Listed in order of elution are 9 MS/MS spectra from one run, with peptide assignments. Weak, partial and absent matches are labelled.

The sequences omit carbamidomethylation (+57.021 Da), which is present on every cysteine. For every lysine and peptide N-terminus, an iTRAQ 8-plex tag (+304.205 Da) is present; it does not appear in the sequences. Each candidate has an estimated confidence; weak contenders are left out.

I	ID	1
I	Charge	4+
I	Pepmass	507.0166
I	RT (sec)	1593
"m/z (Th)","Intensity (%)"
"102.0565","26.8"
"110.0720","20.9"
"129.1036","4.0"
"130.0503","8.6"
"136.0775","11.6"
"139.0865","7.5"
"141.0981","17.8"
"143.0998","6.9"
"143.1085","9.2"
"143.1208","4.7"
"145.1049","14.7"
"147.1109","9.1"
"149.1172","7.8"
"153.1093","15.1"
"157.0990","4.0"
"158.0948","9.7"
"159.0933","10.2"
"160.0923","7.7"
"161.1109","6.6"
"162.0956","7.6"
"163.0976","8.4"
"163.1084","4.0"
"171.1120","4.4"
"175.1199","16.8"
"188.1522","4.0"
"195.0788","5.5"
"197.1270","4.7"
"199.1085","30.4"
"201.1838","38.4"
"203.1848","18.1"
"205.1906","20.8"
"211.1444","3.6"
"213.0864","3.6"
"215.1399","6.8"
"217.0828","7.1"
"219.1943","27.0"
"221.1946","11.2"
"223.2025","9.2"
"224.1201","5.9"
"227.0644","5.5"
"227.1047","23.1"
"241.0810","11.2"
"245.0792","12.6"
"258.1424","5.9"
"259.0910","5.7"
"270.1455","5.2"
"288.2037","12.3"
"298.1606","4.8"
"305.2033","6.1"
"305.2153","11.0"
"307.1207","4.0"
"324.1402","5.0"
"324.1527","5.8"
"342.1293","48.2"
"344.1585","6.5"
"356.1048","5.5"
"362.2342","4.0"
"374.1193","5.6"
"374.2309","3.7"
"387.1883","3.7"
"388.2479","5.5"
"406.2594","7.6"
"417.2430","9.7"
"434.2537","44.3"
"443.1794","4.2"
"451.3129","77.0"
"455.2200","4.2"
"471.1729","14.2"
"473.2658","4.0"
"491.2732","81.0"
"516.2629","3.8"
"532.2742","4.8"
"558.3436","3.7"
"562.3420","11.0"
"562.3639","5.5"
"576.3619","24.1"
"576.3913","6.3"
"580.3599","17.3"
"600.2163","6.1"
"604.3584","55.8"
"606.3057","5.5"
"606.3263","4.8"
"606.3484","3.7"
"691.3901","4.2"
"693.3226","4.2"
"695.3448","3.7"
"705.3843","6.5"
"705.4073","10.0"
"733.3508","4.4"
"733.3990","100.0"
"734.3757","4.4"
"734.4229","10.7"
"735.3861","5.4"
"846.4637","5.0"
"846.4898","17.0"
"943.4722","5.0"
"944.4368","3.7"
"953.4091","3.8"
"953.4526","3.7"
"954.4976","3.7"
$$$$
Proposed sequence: EGLELPEDEEEK
Chance of being right: 99%
Monoisotopic mass: 2024.0411 Da
Explained intensity: 43%
Cleavages seen: 7 of 11
Neutral mass: 2024.037 Da
Stretches of unproven order: P6-E10
Interpreted peaks: 342.1293 is internal-PED; 356.1048 is internal-EDE-H2O; 374.1193 is internal-EDE; 406.2594 is a1; 434.2537 is b1; 451.3129 is y1; 471.1729 is internal-PEDE; 473.2658 is b2-H2O; 491.2732 is b2; 562.3420 is y2-H2O; 576.3619 is a3; 580.3599 is y2; 600.2163 is internal-PEDEE; 604.3584 is b3; 691.3901 is y3-H2O; 705.4073 is a4; 733.3990 is b4; 846.4898 is b5

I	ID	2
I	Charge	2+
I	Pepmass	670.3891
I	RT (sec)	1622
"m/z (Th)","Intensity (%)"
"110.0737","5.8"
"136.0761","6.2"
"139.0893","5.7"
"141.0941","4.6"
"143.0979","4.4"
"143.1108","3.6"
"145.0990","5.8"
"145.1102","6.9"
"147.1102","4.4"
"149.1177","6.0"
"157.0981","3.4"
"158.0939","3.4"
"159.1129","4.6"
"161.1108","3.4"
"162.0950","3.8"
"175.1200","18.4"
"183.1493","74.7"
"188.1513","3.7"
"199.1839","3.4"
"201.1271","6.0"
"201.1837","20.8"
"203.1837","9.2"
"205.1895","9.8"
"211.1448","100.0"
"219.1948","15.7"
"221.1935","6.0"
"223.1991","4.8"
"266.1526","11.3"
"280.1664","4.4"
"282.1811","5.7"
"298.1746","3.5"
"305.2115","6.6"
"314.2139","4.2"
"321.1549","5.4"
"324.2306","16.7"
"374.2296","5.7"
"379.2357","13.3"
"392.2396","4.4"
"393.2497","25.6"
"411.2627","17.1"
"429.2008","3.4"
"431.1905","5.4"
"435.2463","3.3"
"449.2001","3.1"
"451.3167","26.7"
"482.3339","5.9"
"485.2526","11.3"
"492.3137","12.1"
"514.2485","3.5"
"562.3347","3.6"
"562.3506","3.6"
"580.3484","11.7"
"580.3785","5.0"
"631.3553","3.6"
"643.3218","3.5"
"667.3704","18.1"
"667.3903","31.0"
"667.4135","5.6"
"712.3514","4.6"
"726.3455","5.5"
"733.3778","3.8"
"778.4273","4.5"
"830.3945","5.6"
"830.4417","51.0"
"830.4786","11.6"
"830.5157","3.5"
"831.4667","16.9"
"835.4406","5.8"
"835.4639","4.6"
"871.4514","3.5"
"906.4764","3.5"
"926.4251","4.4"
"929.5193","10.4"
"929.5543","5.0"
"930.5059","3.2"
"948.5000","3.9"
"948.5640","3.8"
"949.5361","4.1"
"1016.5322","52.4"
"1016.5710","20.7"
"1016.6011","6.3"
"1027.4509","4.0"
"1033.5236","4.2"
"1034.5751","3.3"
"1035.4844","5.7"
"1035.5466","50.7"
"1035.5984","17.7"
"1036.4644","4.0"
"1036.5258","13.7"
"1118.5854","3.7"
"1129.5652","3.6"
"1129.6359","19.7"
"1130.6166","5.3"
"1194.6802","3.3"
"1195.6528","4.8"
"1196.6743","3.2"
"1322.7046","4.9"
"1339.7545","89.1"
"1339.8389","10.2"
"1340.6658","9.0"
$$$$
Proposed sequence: SLGFNTQIR
Chance of being right: 90%
Monoisotopic mass: 1338.7563 Da
Explained intensity: 10%
Cleavages seen: 5 of 8
Protein match: Beta/gamma crystallin 'Greek key' domain-containing protein (CRYBG1, A0ABI7VWE9)
Organism: Felis catus
Neutral mass: 1338.764 Da
Stretches of unproven order: N5-I8
Interpreted peaks: 158.0939 is y1-NH3; 175.1200 is y1; 305.2115 is whole tag; 392.2396 is b1; 562.3506 is b3; 631.3553 is y5; 778.4273 is y6; 835.4406 is y7; 930.5059 is y8-H2O; 1034.5751 is b7-H2O; 1035.5466 is b7-NH3

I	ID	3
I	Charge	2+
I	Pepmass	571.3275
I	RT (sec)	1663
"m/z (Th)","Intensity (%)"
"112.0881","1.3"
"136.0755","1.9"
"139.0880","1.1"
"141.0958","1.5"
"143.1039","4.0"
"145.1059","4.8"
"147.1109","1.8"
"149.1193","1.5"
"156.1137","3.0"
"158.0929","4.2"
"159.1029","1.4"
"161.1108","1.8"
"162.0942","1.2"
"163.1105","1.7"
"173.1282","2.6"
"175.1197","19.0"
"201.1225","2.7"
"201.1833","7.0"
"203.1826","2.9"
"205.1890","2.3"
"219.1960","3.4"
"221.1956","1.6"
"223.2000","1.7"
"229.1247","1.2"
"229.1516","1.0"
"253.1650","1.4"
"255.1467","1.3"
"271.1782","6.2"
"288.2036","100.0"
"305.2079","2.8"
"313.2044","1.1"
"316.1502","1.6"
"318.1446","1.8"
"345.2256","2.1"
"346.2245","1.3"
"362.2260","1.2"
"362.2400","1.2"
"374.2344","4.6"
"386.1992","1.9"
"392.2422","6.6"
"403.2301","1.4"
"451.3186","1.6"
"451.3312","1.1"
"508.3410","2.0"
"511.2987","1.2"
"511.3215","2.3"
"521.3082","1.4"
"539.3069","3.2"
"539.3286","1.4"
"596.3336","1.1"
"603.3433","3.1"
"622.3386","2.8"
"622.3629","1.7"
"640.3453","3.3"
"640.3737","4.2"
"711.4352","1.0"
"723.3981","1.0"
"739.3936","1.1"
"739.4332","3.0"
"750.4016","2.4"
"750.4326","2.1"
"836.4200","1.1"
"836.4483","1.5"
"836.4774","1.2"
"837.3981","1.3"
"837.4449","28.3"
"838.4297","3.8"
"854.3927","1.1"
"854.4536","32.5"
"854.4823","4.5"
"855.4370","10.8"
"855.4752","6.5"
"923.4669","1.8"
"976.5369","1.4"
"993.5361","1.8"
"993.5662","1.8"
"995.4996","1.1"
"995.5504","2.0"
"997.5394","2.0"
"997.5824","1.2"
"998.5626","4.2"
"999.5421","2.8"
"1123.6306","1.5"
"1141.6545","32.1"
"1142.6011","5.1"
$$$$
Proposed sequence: SFTVDIR
Chance of being right: 98%
Monoisotopic mass: 1140.6446 Da
Explained intensity: 57%
Cleavages seen: 5 of 6
Protein match: Vigilin (HDLBP, A0ABI7XHM9)
Organism: Felis catus
Neutral mass: 1140.640 Da
Stretches of unproven order: T3-V4
Interpreted peaks: 112.0881 is imm(R-NH3); 158.0929 is y1-NH3; 173.1282 is internal-TV-CO; 175.1197 is y1; 201.1225 is internal-TV; 271.1782 is y2-NH3; 288.2036 is y2; 316.1502 is internal-TVD; 386.1992 is y3-NH3; 392.2422 is b1; 403.2301 is y3; 511.3215 is a2; 521.3082 is b2-H2O; 539.3069 is b2; 603.3433 is y5; 622.3386 is b3-H2O; 711.4352 is a4; 739.4332 is b4; 750.4016 is y6; 836.4483 is b5-H2O; 854.4536 is b5; 1141.6545 is p

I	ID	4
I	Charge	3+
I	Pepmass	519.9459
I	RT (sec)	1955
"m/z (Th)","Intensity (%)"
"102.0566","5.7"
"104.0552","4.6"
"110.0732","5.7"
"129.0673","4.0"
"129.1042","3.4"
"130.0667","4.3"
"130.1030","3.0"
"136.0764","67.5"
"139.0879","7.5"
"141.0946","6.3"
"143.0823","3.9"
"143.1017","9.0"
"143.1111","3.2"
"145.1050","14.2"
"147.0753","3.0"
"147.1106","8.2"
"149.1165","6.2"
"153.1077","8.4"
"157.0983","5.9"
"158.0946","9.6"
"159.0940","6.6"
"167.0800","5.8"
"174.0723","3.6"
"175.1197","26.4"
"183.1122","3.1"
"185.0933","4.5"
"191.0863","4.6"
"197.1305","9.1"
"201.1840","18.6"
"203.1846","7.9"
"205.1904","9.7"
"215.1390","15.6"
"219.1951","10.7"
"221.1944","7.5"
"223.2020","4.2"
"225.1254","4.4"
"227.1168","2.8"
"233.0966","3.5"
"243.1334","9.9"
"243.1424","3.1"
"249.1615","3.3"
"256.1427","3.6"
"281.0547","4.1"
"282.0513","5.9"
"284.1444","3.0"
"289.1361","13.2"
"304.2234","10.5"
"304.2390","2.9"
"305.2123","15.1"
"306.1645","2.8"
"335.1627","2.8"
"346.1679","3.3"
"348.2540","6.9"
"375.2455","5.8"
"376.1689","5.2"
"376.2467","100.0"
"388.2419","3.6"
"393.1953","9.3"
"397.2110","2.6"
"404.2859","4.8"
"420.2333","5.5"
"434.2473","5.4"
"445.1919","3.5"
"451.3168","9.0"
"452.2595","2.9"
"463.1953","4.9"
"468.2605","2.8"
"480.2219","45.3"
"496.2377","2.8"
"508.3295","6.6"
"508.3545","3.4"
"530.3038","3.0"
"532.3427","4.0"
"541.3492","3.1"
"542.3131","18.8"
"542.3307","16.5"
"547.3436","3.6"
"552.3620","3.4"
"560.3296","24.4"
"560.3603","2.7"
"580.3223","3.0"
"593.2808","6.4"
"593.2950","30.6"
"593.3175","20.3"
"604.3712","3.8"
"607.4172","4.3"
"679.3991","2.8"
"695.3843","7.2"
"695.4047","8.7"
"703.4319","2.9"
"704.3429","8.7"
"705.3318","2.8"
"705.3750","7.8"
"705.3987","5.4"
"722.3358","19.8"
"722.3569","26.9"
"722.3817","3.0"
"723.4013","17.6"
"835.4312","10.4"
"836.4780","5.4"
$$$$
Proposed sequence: APSYLEISSMR
Chance of being right: 99%
Monoisotopic mass: 1556.8175 Da
Explained intensity: 55%
Cleavages seen: 9 of 10
Protein match: General transcription factor IIi (GTF2I, A0ABI7YDT9)
Organism: Felis catus
Neutral mass: 1556.816 Da
Stretches of unproven order: P2-S3
Interpreted peaks: 102.0566 is imm(E); 104.0552 is imm(M); 136.0764 is imm(Y); 157.0983 is internal-PS-CO; 158.0946 is y1-NH3; 175.1197 is y1; 185.0933 is internal-PS; 215.1390 is internal-LE-CO; 225.1254 is internal-LE-H2O; 243.1334 is internal-LE; 289.1361 is y2-NH3; 305.2123 is whole tag; 306.1645 is y2; 348.2540 is a1; 376.1689 is y3-NH3; 376.2467 is b1; 393.1953 is y3; 463.1953 is y4-NH3; 480.2219 is y4; 532.3427 is a3; 542.3307 is b3-H2O; 560.3296 is b3; 593.3175 is y5; 695.4047 is a4; 704.3429 is y6-H2O; 705.3318 is y6-NH3; 705.3987 is b4-H2O; 722.3569 is y6; 723.4013 is b4; 835.4312 is y7; 836.4780 is b5

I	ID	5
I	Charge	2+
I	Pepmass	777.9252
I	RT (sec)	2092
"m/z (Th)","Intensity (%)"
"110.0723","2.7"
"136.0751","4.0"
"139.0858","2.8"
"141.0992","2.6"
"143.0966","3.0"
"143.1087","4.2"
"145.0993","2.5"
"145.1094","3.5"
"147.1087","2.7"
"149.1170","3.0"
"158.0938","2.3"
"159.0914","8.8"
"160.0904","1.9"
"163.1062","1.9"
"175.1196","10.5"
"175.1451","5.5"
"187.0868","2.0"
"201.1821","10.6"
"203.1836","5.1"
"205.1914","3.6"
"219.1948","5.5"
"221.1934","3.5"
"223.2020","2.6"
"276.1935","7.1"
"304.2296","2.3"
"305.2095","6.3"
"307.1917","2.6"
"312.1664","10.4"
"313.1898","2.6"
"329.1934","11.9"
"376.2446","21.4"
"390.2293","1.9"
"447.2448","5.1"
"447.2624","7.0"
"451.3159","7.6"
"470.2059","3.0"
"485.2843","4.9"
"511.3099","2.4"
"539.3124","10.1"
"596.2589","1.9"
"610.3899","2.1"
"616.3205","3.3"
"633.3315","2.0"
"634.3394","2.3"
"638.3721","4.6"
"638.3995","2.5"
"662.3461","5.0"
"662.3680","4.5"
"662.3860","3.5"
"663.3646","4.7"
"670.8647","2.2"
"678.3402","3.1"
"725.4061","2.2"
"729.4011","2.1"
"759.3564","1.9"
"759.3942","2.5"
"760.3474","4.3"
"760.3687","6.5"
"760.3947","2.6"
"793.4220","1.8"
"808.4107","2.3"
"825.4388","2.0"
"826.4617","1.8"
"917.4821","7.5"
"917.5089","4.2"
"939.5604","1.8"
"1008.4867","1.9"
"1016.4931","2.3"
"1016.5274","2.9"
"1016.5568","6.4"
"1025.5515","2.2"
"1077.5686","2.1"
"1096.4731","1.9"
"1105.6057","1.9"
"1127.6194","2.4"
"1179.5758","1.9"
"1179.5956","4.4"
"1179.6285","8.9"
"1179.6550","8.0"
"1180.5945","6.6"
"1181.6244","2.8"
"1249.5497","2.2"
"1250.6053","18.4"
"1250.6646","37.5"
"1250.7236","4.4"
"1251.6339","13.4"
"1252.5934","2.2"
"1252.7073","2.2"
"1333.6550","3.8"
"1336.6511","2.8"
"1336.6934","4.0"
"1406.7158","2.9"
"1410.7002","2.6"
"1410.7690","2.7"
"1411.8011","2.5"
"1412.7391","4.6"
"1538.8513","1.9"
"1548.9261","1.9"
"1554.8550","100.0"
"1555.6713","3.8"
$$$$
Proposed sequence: AYVSTLMGVPGR
Chance of being right: 90%
Monoisotopic mass: 1553.8543 Da
Explained intensity: 40%
Cleavages seen: 10 of 11
Protein match: Eukaryotic translation initiation factor 3 subunit F (EIF3F, A0ABI7ZN40)
Organism: Felis catus
Neutral mass: 1553.836 Da
Stretches of unproven order: P10-G11
Interpreted peaks: 136.0751 is imm(Y); 158.0938 is y1-NH3; 175.1196 is y1; 312.1664 is y3-NH3; 329.1934 is y3; 376.2446 is b1; 485.2843 is y5; 511.3099 is a2; 539.3124 is b2; 610.3899 is a3; 616.3205 is y6; 638.3721 is b3; 725.4061 is b4; 729.4011 is y7; 826.4617 is b5; 917.4821 is y9; 939.5604 is b6; 1016.5568 is y10; 1127.6194 is b8; 1179.6285 is y11; 1554.8550 is p

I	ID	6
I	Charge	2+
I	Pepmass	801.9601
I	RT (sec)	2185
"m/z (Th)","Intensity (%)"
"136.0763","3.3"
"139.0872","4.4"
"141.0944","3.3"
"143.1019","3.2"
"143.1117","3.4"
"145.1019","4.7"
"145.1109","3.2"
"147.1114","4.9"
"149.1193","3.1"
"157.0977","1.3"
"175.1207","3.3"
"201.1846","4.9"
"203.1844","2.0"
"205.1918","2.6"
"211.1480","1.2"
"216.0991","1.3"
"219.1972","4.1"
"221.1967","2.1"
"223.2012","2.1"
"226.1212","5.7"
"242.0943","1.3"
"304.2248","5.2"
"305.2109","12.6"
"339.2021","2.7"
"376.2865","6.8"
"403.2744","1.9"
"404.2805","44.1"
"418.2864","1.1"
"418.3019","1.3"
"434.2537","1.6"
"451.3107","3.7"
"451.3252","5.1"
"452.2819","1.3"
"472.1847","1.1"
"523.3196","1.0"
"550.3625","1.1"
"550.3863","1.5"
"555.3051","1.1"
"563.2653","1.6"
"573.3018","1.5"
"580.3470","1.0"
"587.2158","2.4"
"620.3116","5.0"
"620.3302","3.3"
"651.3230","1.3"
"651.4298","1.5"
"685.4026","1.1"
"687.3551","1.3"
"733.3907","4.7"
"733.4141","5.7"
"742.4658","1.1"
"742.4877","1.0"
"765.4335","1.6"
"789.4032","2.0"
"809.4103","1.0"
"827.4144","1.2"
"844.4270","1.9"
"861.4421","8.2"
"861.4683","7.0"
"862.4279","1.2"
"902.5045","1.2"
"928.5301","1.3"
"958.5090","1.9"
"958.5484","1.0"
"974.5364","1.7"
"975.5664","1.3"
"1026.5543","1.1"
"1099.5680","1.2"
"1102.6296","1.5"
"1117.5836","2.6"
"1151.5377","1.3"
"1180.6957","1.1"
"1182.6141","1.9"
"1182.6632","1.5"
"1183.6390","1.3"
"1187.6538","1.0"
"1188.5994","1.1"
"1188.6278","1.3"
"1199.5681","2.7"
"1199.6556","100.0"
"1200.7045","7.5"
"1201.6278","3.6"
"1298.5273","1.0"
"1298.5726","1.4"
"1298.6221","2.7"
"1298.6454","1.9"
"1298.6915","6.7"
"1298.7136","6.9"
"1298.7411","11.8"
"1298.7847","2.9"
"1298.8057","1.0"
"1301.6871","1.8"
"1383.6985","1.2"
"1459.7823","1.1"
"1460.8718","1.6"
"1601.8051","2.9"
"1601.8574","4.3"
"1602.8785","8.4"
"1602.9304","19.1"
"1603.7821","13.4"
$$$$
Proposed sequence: VPQLPITNFNR
Chance of being right: 75%
Neutral mass: 1601.906 Da
Interpreted peaks: 175.1207 is y1; 305.2109 is whole tag; 339.2021 is internal-PQL; 376.2865 is a1; 404.2805 is b1; 573.3018 is internal-PITNF; 651.3230 is y5; 742.4658 is b4; 844.4270 is y7-NH3; 861.4683 is y7; 974.5364 is y8; 1182.6141 is y10-NH3; 1199.6556 is y10; 1602.9304 is p

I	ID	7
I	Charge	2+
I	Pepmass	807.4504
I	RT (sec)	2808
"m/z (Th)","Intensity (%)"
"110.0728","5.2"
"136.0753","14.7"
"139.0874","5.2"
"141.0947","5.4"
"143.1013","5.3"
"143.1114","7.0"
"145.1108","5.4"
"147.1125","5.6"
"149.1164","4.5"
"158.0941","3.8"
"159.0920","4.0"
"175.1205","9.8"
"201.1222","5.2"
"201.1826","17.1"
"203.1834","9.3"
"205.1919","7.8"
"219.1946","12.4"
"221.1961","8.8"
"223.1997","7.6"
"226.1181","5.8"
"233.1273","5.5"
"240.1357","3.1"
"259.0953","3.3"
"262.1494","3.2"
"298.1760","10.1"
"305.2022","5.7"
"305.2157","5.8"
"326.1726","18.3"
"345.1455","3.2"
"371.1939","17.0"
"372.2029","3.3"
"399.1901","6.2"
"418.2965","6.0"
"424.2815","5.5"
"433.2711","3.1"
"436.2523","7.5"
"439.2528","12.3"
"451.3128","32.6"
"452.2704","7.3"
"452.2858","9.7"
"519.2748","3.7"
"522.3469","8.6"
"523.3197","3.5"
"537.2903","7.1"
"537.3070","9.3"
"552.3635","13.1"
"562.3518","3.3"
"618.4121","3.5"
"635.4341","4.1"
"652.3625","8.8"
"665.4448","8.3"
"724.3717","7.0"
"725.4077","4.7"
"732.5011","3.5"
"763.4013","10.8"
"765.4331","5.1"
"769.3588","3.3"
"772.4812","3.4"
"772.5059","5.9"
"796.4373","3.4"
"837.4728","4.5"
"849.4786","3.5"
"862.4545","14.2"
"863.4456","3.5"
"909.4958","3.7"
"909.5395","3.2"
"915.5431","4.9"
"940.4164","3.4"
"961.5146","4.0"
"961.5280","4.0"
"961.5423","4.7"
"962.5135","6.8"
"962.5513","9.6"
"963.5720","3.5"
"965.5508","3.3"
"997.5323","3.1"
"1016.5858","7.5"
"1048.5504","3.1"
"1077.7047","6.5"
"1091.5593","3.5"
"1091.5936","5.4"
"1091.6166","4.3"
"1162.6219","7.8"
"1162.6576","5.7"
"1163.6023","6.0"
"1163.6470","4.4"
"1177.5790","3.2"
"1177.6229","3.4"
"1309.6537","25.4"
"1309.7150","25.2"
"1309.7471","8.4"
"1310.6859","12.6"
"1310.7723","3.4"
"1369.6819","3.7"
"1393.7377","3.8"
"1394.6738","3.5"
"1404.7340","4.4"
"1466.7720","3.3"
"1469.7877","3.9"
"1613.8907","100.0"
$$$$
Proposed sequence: FAELAQIYAQR
Chance of being right: 90%
Monoisotopic mass: 1612.8880 Da
Explained intensity: 13%
Cleavages seen: 5 of 10
Protein match: Omega-amidase NIT2 (NIT2, A0ABI7X7W6)
Organism: Felis catus
Neutral mass: 1612.886 Da
Stretches of unproven order: A5-Q10
Interpreted peaks: 136.0753 is imm(Y); 158.0941 is y1-NH3; 175.1205 is y1; 305.2157 is whole tag; 424.2815 is a1; 452.2858 is b1; 523.3197 is b2; 537.2903 is y9-H2O++; 652.3625 is b3; 765.4331 is b4; 849.4786 is y7; 962.5513 is y8; 1091.5936 is y9; 1162.6219 is y10

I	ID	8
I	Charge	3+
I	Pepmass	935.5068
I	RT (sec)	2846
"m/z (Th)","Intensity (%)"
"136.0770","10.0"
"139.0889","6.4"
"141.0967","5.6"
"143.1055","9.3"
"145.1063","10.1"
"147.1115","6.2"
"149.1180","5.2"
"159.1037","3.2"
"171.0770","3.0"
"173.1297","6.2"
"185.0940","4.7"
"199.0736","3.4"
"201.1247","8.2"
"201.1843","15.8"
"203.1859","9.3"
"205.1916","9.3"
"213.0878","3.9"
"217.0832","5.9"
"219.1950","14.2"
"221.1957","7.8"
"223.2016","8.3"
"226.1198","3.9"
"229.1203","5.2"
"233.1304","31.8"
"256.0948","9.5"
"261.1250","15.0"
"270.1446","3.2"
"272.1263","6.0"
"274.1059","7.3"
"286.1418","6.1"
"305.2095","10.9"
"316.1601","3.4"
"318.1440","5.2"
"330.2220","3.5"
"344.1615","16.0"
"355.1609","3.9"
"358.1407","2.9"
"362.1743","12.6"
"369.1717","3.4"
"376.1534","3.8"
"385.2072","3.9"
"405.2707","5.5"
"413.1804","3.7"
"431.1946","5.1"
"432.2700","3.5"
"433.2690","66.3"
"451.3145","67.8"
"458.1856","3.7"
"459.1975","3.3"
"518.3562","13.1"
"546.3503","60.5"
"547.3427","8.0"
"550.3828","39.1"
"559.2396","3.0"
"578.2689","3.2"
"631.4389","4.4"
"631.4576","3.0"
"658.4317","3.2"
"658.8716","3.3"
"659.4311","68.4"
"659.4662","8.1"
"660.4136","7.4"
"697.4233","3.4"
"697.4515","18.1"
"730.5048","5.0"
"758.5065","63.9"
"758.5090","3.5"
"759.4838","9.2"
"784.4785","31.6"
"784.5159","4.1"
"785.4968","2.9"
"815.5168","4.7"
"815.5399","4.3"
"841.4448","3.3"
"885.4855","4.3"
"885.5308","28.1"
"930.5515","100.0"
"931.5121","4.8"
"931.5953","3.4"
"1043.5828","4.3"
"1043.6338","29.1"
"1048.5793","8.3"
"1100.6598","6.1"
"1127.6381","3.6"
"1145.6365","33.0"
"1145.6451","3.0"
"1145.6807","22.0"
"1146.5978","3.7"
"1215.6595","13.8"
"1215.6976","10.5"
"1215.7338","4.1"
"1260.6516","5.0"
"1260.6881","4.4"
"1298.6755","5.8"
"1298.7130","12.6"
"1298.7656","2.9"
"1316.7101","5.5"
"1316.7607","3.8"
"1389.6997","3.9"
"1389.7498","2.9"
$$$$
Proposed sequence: QILVGDIGDTVEDPYTSFVK
Chance of being right: 99%
Monoisotopic mass: 2803.5105 Da
Explained intensity: 53%
Cleavages seen: 19 of 19
Protein match: ADF-H domain-containing protein (CFL2, A0ABI7WY90)
Organism: Felis catus
Neutral mass: 2803.499 Da
Stretches of unproven order: none
Interpreted peaks: 136.0770 is imm(Y); 213.0878 is internal-DP; 305.2095 is whole tag; 385.2072 is internal-LVGD; 405.2707 is a1; 433.2690 is b1; 451.3145 is y1; 518.3562 is a2; 546.3503 is b2; 550.3828 is y2; 631.4389 is a3; 659.4311 is b3; 697.4515 is y3; 730.5048 is a4; 758.5090 is b4; 784.4785 is y4; 815.5399 is b5; 885.5308 is y5; 930.5515 is b6; 1043.6338 is b7; 1048.5793 is y6; 1100.6598 is b8; 1127.6381 is y7-H2O; 1145.6451 is y7; 1215.6976 is b9; 1260.6881 is y8; 1298.7130 is b10-H2O; 1316.7607 is b10; 1389.6997 is y9

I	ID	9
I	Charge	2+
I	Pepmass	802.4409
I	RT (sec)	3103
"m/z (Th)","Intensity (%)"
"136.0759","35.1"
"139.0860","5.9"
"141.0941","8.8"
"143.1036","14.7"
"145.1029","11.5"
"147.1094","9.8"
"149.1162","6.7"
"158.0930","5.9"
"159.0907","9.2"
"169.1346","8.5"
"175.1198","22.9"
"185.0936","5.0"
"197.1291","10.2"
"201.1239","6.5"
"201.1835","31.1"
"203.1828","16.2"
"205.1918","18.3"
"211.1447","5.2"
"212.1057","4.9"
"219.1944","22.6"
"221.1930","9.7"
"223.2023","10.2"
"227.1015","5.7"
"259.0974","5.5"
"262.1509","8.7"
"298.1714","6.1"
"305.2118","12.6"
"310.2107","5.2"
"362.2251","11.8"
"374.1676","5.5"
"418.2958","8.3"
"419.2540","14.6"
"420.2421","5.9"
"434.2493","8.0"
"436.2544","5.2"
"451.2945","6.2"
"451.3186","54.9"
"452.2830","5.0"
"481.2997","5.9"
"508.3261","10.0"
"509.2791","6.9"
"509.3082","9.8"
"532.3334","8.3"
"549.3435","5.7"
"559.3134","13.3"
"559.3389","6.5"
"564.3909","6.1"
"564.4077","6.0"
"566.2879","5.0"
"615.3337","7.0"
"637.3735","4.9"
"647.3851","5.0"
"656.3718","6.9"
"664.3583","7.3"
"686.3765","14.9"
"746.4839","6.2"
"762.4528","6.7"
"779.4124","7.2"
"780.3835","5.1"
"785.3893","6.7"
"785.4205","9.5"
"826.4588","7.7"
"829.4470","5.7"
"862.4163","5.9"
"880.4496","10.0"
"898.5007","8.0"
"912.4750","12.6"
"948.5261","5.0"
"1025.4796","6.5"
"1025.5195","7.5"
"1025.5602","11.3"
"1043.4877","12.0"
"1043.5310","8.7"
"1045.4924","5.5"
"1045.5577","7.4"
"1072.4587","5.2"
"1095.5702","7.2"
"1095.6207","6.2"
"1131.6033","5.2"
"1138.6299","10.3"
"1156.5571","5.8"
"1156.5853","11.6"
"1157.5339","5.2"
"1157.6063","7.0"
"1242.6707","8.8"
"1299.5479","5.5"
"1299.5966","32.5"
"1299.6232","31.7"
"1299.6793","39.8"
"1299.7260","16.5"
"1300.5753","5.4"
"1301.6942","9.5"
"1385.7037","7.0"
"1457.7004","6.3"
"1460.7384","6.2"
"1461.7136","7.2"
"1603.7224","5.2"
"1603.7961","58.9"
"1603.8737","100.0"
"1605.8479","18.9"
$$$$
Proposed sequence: GFFELFPSLSR
Chance of being right: 90%
Monoisotopic mass: 1602.8713 Da
Explained intensity: 20%
Cleavages seen: 8 of 10
Protein match: Aspartyl aminopeptidase (DNPEP, A0ABI7XXC0)
Organism: Felis catus
Neutral mass: 1602.867 Da
Stretches of unproven order: P7-L9
Interpreted peaks: 158.0930 is y1-NH3; 175.1198 is y1; 262.1509 is y2; 305.2118 is whole tag; 481.2997 is a2; 509.3082 is b2; 559.3134 is y5; 656.3718 is b3; 785.4205 is b4; 898.5007 is b5; 948.5261 is y8; 1045.5577 is b6; 1095.5702 is y9; 1242.6707 is y10; 1603.8737 is p

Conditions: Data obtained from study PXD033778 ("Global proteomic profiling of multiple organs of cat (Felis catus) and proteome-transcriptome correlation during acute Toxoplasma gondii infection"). The sample material stems from Felis catus. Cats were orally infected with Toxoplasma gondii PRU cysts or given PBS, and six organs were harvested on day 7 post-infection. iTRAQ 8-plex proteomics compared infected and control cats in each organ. Tissue lysed in urea/thiourea, trypsin digestion, 8-plex iTRAQ labelling, SCX into 20 fractions, nanoLC on C18, TripleTOF 5600 data-dependent acquisition. Sample conditions: time: 7 days post-infection. Enzyme: trypsin. The mass spectrometer used for acquisition was TripleTOF 5600.